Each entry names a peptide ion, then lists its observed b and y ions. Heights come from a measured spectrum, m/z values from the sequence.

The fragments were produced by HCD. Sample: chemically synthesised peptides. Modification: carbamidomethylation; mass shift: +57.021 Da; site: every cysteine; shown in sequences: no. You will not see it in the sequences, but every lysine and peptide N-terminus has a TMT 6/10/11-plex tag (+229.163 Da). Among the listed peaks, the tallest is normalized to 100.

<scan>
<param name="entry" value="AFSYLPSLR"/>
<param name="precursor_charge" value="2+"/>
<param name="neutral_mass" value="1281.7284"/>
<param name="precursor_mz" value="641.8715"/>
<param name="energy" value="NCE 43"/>
<MZ>175.119 288.203 301.207 375.235 448.276 472.288 535.308 585.372 698.371 748.435 811.455 835.467 908.508 982.536 995.540</MZ>
<int>100.00 11.00 50.98 3.00 26.00 32.01 64.99 8.00 66.02 6.00 33.01 10.00 1.00 13.00 3.00</int>
<annotation>"y1" "y2" "b1" "y3" "b2" "y4" "b3" "y5" "b4" "y6" "b5" "y7" "b6" "y8" "b7"</annotation>
</scan>

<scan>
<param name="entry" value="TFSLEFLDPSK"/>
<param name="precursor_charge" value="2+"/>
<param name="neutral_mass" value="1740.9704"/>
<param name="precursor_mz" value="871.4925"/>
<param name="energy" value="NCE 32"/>
<MZ>331.218 376.276 463.308 478.286 560.361 565.318 675.387 678.402 788.472 807.445 935.540 954.513 1064.583 1067.597 1177.667 1182.624 1264.699 1411.767</MZ>
<int>8.00 8.00 2.00 6.00 100.00 8.00 8.00 7.00 4.00 15.00 6.00 9.00 4.00 6.00 2.00 42.99 2.00 2.00</int>
<annotation>"b1" "y1" "y2" "b2" "y3" "b3" "y4" "b4" "y5" "b5" "y6" "b6" "y7" "b7" "y8" "b8" "y9" "y10"</annotation>
</scan>

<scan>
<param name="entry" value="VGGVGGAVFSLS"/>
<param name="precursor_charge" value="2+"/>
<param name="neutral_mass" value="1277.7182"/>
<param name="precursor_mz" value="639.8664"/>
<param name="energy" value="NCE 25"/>
<MZ>219.134 306.166 453.234 542.350 552.303 599.371 656.393 727.430 826.498 973.567 1060.599</MZ>
<int>22.23 8.64 12.34 12.34 2.47 2.47 8.64 90.11 100.00 29.63 29.63</int>
<annotation>"y2" "y3" "y4" "b4" "y5" "b5" "b6" "b7" "b8" "b9" "b10"</annotation>
</scan>

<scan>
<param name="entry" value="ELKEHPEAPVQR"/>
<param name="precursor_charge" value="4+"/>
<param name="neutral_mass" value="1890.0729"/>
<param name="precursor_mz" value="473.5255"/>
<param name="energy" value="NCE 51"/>
<MZ>175.119 250.153 303.178 359.213 365.890 402.246 415.281 441.255 472.297 479.802 499.299 548.332 570.336 699.378 796.431 829.555 958.597</MZ>
<int>83.01 13.00 24.00 100.00 4.00 26.00 52.00 2.00 41.99 72.02 66.02 20.00 64.99 35.01 10.00 5.00 3.00</int>
<annotation>"y1" "y4++" "y2" "b1" "b5+++" "y3" "b3++" "b7+++" "b2" "b4++" "y4" "b5++" "y5" "y6" "y7" "b3" "b4"</annotation>
</scan>

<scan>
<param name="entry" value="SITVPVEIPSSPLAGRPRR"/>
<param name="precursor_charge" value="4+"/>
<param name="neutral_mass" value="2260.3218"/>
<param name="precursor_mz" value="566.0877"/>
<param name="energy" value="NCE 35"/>
<MZ>175.119 317.202 398.567 428.273 430.286 461.788 505.304 531.334 548.820 597.347 630.402 653.889 718.410 727.455 767.944 816.471 826.524 955.566 1068.650</MZ>
<int>26.00 3.00 10.00 1.00 7.00 4.00 7.00 32.01 14.00 100.00 75.00 14.00 21.00 1.00 7.00 7.00 9.00 24.00 2.00</int>
<annotation>"y1" "b1" "y11+++" "y3" "b2" "y8++" "y9++" "b3" "y10++" "y11++" "b4" "y12++" "y13++" "b5" "y14++" "y15++" "b6" "b7" "b8"</annotation>
</scan>

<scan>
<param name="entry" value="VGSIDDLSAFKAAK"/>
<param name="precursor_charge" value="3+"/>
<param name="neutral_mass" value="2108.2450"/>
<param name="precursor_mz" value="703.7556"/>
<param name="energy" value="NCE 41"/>
<MZ>329.239 376.276 386.260 438.308 447.313 473.292 511.842 518.350 547.360 586.376 590.876 647.418 701.403 704.932 816.430 875.608 929.514 1087.583</MZ>
<int>26.00 100.00 18.99 4.00 25.00 17.00 6.00 23.00 14.00 5.00 5.00 13.00 15.00 21.00 25.00 5.00 6.00 4.00</int>
<annotation>"b1" "y1" "b2" "y4++" "y2" "b3" "y5++" "y3" "y6++" "b4" "y7++" "y8++" "b5" "y9++" "b6" "y4" "b7" "b9"</annotation>
</scan>

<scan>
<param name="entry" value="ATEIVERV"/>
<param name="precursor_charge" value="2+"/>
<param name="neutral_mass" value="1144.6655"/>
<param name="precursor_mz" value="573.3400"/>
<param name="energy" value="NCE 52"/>
<MZ>118.086 274.187 301.207 402.255 403.230 502.298 531.298 615.382 644.382 743.450 744.425 845.473</MZ>
<int>4.00 13.00 22.00 23.00 7.00 5.00 100.00 5.00 29.00 6.00 2.00 2.00</int>
<annotation>"y1" "y2" "b1" "b2" "y3" "y4" "b3" "y5" "b4" "b5" "y6" "y7"</annotation>
</scan>

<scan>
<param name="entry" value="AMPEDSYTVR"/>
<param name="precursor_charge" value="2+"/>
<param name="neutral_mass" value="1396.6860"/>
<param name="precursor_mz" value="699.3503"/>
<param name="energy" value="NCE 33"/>
<MZ>175.119 274.187 301.207 432.248 625.330 658.343 740.357 773.370 860.402 869.400 966.453 1023.465 1097.493 1124.513 1223.582</MZ>
<int>42.99 4.00 58.98 62.99 100.00 10.00 13.00 64.99 26.00 3.00 74.02 11.00 35.01 18.01 14.00</int>
<annotation>"y1" "y2" "b1" "b2" "y5" "b4" "y6" "b5" "b6" "y7" "y8" "b7" "y9" "b8" "b9"</annotation>
</scan>

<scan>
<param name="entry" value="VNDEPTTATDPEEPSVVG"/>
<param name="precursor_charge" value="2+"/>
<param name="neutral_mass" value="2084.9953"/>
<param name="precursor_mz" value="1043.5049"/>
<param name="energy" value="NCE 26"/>
<MZ>175.108 274.176 329.239 443.282 458.261 558.308 587.304 687.351 813.399 885.452 928.426 986.499 1057.536 1158.584 1273.611 1499.706 1628.749</MZ>
<int>2.00 2.00 3.00 1.00 66.02 10.00 5.00 21.00 22.00 11.00 2.00 12.00 18.01 20.00 100.00 9.00 45.00</int>
<annotation>"y2" "y3" "b1" "b2" "y5" "b3" "y6" "b4" "y8" "b6" "y9" "b7" "b8" "b9" "b10" "b12" "b13"</annotation>
</scan>